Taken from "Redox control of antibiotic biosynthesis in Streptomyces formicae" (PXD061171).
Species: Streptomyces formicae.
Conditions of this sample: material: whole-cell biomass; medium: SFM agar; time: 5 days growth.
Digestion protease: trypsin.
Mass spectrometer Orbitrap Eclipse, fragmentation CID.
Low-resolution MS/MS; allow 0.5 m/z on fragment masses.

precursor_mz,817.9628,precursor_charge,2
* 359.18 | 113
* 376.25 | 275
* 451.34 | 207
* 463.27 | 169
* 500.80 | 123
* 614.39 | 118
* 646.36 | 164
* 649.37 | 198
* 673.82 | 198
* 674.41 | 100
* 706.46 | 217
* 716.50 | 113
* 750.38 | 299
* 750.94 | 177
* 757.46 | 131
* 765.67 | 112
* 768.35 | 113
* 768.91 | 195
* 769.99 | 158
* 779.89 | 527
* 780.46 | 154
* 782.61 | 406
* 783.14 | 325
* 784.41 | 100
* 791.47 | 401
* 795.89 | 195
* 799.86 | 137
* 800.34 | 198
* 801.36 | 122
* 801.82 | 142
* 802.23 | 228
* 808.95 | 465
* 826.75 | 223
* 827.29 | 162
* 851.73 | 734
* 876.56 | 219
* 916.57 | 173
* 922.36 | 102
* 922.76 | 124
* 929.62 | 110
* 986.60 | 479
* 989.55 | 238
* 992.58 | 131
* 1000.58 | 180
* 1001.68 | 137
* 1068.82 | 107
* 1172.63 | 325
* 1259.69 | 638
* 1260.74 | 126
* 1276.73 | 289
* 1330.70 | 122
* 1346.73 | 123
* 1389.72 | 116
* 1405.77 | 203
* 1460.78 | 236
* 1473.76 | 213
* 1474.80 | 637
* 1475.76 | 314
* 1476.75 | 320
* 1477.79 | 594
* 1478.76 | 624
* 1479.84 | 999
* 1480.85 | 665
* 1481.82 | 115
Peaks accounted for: y3 at 359.18; b1 at 376.25; b2 at 463.27; y6 at 646.36; b3 at 649.37; b4 at 706.46; a5 at 791.47; precursor-H2O^2+ at 808.95; b6 at 876.56; y9 at 929.62; y10 at 986.60; b7 at 989.55; y11 at 1172.63; y12 at 1259.69; y12 iso1 at 1260.74; b10 at 1276.73; b11 at 1389.72; b12 at 1460.78
Interpretation: (+304.21)-ASWGLGLGTELAR (almost certain)
Mods: a TMTpro tag on the N-terminus | Formula: C67[13C]7H120N18[15N]2O21 | Precursor mass error: -0.1 ppm | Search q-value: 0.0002 | Source protein: GCN5-related N-acetyltransferase (KY5_6335c, A0A291QIS5) | Organism: Streptomyces formicae | Observed mass: 1633.911 Da